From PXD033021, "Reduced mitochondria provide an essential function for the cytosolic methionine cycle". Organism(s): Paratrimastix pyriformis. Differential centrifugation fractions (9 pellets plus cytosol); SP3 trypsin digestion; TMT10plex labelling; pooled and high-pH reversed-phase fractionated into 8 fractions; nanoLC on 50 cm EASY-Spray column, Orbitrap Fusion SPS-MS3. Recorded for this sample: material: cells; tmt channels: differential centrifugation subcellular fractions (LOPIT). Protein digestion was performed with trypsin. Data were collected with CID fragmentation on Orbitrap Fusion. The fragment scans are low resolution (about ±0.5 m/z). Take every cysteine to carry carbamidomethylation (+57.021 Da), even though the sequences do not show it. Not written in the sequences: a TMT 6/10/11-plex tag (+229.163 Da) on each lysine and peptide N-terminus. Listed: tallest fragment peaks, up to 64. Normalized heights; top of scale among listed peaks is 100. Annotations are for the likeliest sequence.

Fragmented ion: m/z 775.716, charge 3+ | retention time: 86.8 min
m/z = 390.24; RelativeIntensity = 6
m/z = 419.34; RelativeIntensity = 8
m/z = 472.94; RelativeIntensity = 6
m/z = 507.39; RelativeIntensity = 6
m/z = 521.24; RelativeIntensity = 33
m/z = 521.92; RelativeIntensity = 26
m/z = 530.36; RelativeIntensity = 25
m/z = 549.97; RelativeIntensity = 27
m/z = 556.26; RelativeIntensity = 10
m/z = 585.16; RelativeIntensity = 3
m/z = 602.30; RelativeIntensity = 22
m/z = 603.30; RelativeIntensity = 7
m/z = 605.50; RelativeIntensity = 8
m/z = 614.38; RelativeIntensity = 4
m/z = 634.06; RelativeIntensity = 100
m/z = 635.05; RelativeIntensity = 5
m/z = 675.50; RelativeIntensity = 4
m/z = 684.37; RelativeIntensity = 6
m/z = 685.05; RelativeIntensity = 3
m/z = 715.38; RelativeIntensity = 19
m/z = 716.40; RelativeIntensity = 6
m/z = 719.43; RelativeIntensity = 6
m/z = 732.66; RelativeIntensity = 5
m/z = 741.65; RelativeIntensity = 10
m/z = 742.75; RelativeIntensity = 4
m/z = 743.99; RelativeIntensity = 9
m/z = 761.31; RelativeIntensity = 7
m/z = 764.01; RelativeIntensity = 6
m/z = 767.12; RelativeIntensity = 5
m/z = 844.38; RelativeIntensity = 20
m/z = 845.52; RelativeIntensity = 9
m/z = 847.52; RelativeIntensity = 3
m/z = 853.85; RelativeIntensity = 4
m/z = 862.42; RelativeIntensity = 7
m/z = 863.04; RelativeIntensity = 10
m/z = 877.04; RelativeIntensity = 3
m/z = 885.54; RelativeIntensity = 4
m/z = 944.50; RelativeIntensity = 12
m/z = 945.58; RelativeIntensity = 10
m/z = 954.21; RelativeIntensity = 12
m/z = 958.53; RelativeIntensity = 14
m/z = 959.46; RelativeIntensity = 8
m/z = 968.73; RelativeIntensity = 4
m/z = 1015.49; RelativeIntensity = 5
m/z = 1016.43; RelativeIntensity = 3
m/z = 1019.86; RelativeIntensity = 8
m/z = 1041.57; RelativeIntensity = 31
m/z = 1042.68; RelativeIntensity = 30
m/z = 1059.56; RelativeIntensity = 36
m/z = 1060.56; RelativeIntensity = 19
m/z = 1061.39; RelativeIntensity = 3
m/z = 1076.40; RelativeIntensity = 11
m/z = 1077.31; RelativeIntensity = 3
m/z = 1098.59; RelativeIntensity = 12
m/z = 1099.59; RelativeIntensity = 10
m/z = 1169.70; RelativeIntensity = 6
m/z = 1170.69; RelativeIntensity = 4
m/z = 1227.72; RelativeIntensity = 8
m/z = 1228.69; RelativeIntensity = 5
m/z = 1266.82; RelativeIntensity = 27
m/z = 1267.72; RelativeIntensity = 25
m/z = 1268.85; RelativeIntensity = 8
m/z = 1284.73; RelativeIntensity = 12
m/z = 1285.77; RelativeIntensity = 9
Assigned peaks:
  419.34 y3
  556.26 y4
  719.43 y5
  847.52 y6
  944.50 y7
  472.94 y7++
  1041.57 y8
  521.24 y8++
  1098.59 y9
  549.97 y9++
  1169.70 y10
  1266.82 y11
  634.06 y11++
  684.37 y12++
  741.65 y13++
  862.42 y15++
  968.73 y17++
  390.24 b1
  602.30 b3
  715.38 b4
  844.38 b5
  958.53 b6
  1059.56 b7
  530.36 b7++
  1227.72 b9
  614.38 b9++
  1284.73 b10
  885.54 b14++
  954.21 b15++
  1076.40 b17++
  603.30 b3 iso1
  716.40 b4 iso1
  845.52 b5 iso1
  959.46 b6 iso1
  1060.56 b7 iso1
  1099.59 y9 iso1
  1170.69 y10 iso1
  1228.69 b9 iso1
  1267.72 y11 iso1
  1285.77 b10 iso1
Call: CPDIENTPAGPPQYHMLR
Reliability: confident
PTMs: only the fixed ones
Chemical formula: C98[13C]4H158N27[15N]O30S2
Explained intensity: 77%
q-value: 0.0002
From protein: 4Fe-4S dicluster domain-containing protein (PAPYR_4505, A0ABQ8UKW8)
Position in protein: 245-262
Protein's organism: Paratrimastix pyriformis
Precursor neutral mass: 2324.126 Da